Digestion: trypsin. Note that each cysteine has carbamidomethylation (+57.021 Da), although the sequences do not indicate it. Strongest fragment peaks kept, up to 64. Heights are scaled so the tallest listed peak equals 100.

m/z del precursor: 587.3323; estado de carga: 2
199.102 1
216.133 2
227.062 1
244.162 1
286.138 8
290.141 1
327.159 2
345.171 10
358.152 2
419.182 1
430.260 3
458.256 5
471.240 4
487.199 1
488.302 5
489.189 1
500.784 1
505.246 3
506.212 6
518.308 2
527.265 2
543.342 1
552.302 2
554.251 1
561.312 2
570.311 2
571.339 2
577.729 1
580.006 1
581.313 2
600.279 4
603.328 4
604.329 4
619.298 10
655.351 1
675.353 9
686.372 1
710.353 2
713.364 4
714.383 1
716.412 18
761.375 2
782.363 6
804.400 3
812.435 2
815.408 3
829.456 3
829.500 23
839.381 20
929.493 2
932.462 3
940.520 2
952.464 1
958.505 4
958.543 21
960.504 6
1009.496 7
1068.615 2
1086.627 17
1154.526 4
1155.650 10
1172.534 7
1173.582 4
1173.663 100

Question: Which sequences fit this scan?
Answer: SKEILDELVK - 0.99

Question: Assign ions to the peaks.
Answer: b2-NH3 (199.102), b2 (216.133), b3-H2O (327.159), b3 (345.171), a4 (430.260), b4 (458.256), internal EILD (471.240), y4 (488.302), a5 (543.342), b5 (571.339), y5 (603.328), b6 (686.372), y6 (716.412), b7 (815.408), y7 (829.500), y8-H2O (940.520), y8 (958.543), y9-H2O (1068.615), y9 (1086.627), parent (1173.663)
Probably co-isolated: YGIGYLSEDR (2+, m/z 586.78): y2 (290.141), y3 (419.182), y4 (506.212), y5 (619.298), y6 (782.363), y7 (839.381), y8 (952.464)